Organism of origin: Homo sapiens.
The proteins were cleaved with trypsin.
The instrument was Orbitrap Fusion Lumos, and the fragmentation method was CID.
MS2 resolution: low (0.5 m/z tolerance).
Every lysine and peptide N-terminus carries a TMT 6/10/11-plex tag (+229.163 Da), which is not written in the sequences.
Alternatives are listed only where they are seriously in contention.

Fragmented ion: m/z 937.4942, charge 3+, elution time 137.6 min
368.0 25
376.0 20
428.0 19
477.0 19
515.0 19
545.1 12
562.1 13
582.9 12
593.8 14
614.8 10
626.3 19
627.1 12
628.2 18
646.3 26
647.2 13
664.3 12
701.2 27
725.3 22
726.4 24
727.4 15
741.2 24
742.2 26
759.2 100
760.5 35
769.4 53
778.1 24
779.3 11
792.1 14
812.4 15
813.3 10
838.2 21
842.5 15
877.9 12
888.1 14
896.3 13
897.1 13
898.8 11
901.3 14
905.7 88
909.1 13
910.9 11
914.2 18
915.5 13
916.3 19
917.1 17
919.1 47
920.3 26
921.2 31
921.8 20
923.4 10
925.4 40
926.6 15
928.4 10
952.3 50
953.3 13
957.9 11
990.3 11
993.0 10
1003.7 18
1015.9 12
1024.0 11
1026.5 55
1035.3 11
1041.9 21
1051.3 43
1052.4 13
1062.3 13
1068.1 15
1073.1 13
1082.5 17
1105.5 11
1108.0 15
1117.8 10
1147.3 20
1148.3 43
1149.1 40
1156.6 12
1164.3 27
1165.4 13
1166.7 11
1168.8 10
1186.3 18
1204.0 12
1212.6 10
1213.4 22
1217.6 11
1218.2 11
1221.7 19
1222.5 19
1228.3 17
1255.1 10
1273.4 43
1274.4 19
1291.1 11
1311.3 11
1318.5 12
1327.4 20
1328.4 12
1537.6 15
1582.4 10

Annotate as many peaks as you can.
759.2  b5
1026.5  y19^2
769.4  y14^2
952.3  y9
1148.3  b19^2
1051.3  y10
1273.4  b10
925.4  b7-18 or y17-18^2
1164.3  y11
701.2  y7
742.2  b12^2
646.3  b4
741.2  b5-18
838.2  y8
1327.4  y12
428.0  y4
515.0  y5
1274.4  b10 M+1
1537.6  y14
953.3  y9 M+1
647.2  b4 M+1
1165.4  y11 M+1
1052.4  y10 M+1
1318.5  b23^2
1328.4  y12 M+1
664.3  y12^2
545.1  b3
1168.8  y22^2

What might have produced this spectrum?
PFATIPSNESPLYLVNHGESGPVR
Confidence: very high, 99%
Close rivals: none

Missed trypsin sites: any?
It has none.